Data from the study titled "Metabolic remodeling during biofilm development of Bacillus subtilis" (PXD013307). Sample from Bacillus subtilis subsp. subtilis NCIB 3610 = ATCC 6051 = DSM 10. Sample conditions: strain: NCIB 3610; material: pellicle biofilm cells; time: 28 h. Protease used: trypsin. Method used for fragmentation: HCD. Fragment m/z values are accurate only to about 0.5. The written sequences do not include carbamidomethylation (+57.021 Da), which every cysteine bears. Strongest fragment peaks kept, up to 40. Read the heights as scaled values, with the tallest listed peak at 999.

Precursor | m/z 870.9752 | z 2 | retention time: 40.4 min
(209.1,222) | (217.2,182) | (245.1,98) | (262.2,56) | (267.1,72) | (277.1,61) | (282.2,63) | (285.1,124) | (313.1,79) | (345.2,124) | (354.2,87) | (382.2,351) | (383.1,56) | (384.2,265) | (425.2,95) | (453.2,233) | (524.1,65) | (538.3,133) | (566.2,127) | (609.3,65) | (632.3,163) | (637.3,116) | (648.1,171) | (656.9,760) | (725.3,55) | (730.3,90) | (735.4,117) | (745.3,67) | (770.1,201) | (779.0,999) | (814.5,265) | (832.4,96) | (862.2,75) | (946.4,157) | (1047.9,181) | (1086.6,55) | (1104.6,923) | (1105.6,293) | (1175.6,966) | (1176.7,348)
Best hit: IAPFHAGTNSISSIGLR, probability 99%
Mods: none | Chemical formula: C77H125N23O23 | Monoisotopic mass: 1739.9319 Da | Precursor error: +2.3 ppm | Intensity explained: 68% | Bond coverage: 12 of 16 | Protein match: Putative ring-cleaving dioxygenase MhqA (mhqA, O34689) | Residues: 67-83 | Observed mass: 1739.936 Da | Residues the ladder does not order: S12-I14, G15-R17
Assignments: {"282.2": "b3", "345.2": "y3", "524.1": "y10(2+)", "538.3": "a5", "566.2": "b5", "609.3": "a6", "632.3": "y6", "637.3": "b6", "656.9": "y13(2+)", "730.3": "y14(2+)", "745.3": "y7", "779.0": "y15(2+)", "814.5": "y16(2+)", "832.4": "y8", "946.4": "y9", "1086.6": "y11-18", "1104.6": "y11", "1105.6": "y11 13C", "1175.6": "y12", "1176.7": "y12 13C"}